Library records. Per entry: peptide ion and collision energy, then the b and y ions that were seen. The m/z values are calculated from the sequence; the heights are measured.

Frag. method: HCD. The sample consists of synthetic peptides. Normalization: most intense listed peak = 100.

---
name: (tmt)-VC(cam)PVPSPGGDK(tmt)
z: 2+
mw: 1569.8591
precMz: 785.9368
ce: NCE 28
mz: [376.276, 886.483, 685.390, 489.269, 329.239, 702.398, 1082.604, 621.821, 1195.598, 1242.635, 869.475, 586.322, 443.745, 789.430, 351.703, 491.303, 548.324, 493.279, 605.346, 985.552, 541.806, 395.219, 782.443, 1023.549]
intensity: [100.0, 98.0, 92.0, 90.0, 80.0, 46.0, 30.0, 26.0, 19.0, 17.0, 16.0, 9.0, 8.0, 7.0, 5.0, 4.0, 4.0, 3.0, 3.0, 3.0, 2.0, 1.0, 1.0, 1.0]
ann: ["y1", "y7", "b4", "b2", "b1", "y5", "y9", "y10^2", "b10", "y10", "b6", "b3", "y7^2", "y6", "y5^2", "y2", "y3", "y8^2", "y4", "y8", "y9^2", "y6^2", "b5", "b8"]

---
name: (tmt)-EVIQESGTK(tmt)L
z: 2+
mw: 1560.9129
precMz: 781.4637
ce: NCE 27
mz: [715.916, 458.281, 571.365, 734.461, 828.466, 991.562, 359.213, 1104.646, 699.424, 863.504, 1203.715, 647.429, 915.498, 489.360, 590.407]
intensity: [100.0, 71.0, 63.0, 61.0, 56.0, 49.0, 47.0, 41.0, 37.0, 32.0, 32.0, 22.0, 13.0, 10.0, 10.0]
ann: ["b9^2", "b2", "b3", "y5", "b5", "y7", "b1", "y8", "b4", "y6", "y9", "y4", "b6", "y2", "y3"]

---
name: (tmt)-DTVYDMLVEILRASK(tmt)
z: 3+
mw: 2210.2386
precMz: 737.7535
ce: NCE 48
mz: [823.404, 345.197, 446.245, 545.313, 954.444, 534.345, 463.308, 376.276, 1067.528, 708.377, 458.811, 1144.725, 694.928, 916.614, 1045.657, 1166.596, 1388.850, 402.269, 803.530, 1257.809, 1295.639, 1503.877, 1666.940, 345.727, 523.332, 690.446, 752.442]
intensity: [100.0, 45.0, 37.0, 34.0, 33.0, 23.0, 18.0, 14.0, 12.0, 11.0, 4.0, 4.0, 3.0, 3.0, 3.0, 3.0, 3.0, 2.0, 2.0, 2.0, 2.0, 2.0, 2.0, 1.0, 1.0, 1.0, 1.0]
ann: ["b5", "b1", "b2", "b3", "b6", "y3", "y2", "y1", "b7", "b4", "y6^2", "y8", "y10^2", "y6", "y7", "b8", "y10", "y5^2", "y5", "y9", "b9", "y11", "y12", "y4^2", "y7^2", "y4", "y11^2"]

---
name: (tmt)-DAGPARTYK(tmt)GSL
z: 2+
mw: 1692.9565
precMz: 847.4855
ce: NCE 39
mz: [675.391, 345.197, 473.256, 1349.774, 416.234, 897.524, 633.413, 781.938, 796.477, 709.911, 738.422, 639.872, 641.346, 570.308, 1061.558, 1278.737, 611.361, 399.227]
intensity: [100.0, 48.0, 19.0, 15.0, 14.0, 13.0, 10.0, 9.0, 8.0, 7.0, 6.0, 5.0, 5.0, 4.0, 4.0, 4.0, 3.0, 2.0]
ann: ["y11^2", "b1", "b3", "y11", "b2", "y6", "y4", "b11^2", "y5", "b9^2", "b10^2", "y10^2", "b5", "b4", "b8", "y10", "y9^2", "b6^2"]

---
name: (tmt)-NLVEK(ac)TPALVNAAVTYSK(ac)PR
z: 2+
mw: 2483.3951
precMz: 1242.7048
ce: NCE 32
mz: [956.561, 556.366, 457.297, 855.514, 685.408, 1528.848, 344.213, 1629.896, 793.420, 272.172, 1148.606, 1247.674, 1360.758, 529.309, 692.373, 1034.563, 1124.651, 1237.735, 1800.001, 892.489, 963.526, 1336.804, 175.119, 442.277]
intensity: [100.0, 89.0, 82.0, 69.0, 67.0, 60.0, 45.0, 21.0, 19.0, 17.0, 17.0, 11.0, 11.0, 10.0, 9.0, 9.0, 8.0, 8.0, 8.0, 7.0, 7.0, 7.0, 6.0, 6.0]
ann: ["b6", "b3", "b2", "b5", "b4", "y14", "b1", "y15", "y6", "y2", "y10", "y11", "y12", "y4", "y5", "y9", "b8", "b9", "y16", "y7", "y8", "b10", "y1", "y3"]

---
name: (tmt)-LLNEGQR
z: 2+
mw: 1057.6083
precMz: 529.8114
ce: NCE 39
mz: [175.119, 360.199, 343.254, 570.381, 699.424, 456.338, 716.369, 756.445, 884.504, 603.284, 489.242, 303.178]
intensity: [100.0, 94.0, 69.0, 67.0, 51.0, 46.0, 45.0, 35.0, 23.0, 20.0, 9.0, 5.0]
ann: ["y1", "y3", "b1", "b3", "b4", "b2", "y6", "b5", "b6", "y5", "y4", "y2"]